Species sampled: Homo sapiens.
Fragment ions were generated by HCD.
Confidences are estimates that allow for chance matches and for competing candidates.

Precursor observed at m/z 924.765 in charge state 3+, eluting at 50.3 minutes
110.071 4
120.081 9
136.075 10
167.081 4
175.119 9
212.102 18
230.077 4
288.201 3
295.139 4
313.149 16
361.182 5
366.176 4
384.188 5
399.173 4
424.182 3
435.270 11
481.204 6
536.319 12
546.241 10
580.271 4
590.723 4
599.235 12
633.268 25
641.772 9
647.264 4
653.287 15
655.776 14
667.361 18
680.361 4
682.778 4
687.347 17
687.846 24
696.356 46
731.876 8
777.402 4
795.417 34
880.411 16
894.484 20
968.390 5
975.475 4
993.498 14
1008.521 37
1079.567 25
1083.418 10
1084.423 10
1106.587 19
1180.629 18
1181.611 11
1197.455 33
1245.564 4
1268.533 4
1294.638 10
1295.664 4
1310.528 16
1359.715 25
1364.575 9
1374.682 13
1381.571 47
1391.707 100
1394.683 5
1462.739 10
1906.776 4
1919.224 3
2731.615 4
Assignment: GGFHFSYGDDNLAPNTANVQMTFLR
Certainty: 99%
PTMs: none
Elemental formula: C123H178N34O38S
Intensity explained: 80%
Bond coverage: 19 of 24
Protein match: Collagen alpha-1(II) chain (COL2A1, P02458)
Location: 1355-1379
Precursor neutral mass: 2771.273 Da
Marked peaks: {"imm. H": 110.07, "imm. F": 120.08, "imm. Y": 136.08, "y1": 175.12, "PN internal": 212.10, "DN internal": 230.08, "y2": 288.20, "PNT-H2O internal": 295.14, "PNT internal": 313.15, "APNT internal": 384.19, "b4": 399.17, "y3": 435.27, "y4": 536.32, "b5": 546.24, "b11-NH3^2+": 590.72, "b11^2+": 599.24, "b6": 633.27, "b12-NH3^2+": 647.26, "b12^2+": 655.78, "y5": 667.36, "b13-NH3^2+": 682.78, "y12-H2O^2+": 687.35, "y12-NH3^2+": 687.85, "y12^2+": 696.36, "y13^2+": 731.88, "y6-H2O": 777.40, "y6": 795.42, "y7": 894.48, "b9": 968.39, "y8": 1008.52, "y9": 1079.57, "b10": 1083.42, "b10 M+1": 1084.42, "y10": 1180.63, "b11": 1197.46, "y11": 1294.64, "b12": 1310.53, "b13-NH3": 1364.58, "y12-NH3": 1374.68, "b13": 1381.57, "y12": 1391.71, "y13": 1462.74}